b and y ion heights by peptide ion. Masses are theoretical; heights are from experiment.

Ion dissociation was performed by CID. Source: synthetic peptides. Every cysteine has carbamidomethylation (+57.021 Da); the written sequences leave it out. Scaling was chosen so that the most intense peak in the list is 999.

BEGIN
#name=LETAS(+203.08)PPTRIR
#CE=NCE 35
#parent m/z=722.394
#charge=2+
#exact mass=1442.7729
243.13  30 (b2)
288.20  20 (y2)
344.18  20 (b3)
370.23  90 (y6^2)
415.22  20 (b4)
515.29  30 (y7^2)
545.35  20 (y4)
550.81  50 (y8^2)
578.80  20 (b9^2)
601.33  999 (y9^2)
642.40  70 (y5)
665.85  60 (y10^2)
705.33  100 (b5)
739.46  240 (y6)
802.38  20 (b6)
1029.57  40 (y7)
1156.58  30 (b9)
1201.65  290 (y9)
1269.67  160 (b10)
END

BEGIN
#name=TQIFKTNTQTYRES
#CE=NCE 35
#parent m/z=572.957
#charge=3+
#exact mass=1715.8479
230.11  207 (b2)
343.20  80 (b3)
391.19  23 (y3)
392.19  11 (y6^2)
442.71  34 (y7^2)
467.75  34 (b8^2)
490.27  23 (b4)
499.73  11 (y8^2)
531.78  34 (b9^2)
550.25  23 (y9^2)
554.26  149 (y4)
614.30  46 (y10^2)
655.30  126 (y5)
687.84  344 (y11^2)
744.38  999 (y12^2)
783.36  69 (y6)
806.41  46 (b13^2)
808.41  11 (y13^2)
833.45  23 (b7)
934.50  11 (b8)
END

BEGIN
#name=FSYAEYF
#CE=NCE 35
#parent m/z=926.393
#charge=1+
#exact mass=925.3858
329.15  20 (y2)
398.17  30 (b3)
458.19  20 (y3)
469.21  60 (b4)
529.23  20 (y4)
598.25  360 (b5)
692.29  90 (y5)
761.31  999 (b6)
779.32  90 (y6)
END

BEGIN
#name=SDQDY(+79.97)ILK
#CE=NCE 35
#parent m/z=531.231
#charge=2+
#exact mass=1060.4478
203.07  180 (b2)
260.20  160 (y2)
331.12  70 (b3)
366.17  10 (y5^2)
373.28  140 (y3)
430.20  999 (y6^2)
446.15  210 (b4)
487.72  190 (y7^2)
616.31  390 (y4)
689.18  80 (b5)
731.34  659 (y5)
802.27  170 (b6)
859.40  190 (y6)
915.35  370 (b7)
974.42  10 (y7)
END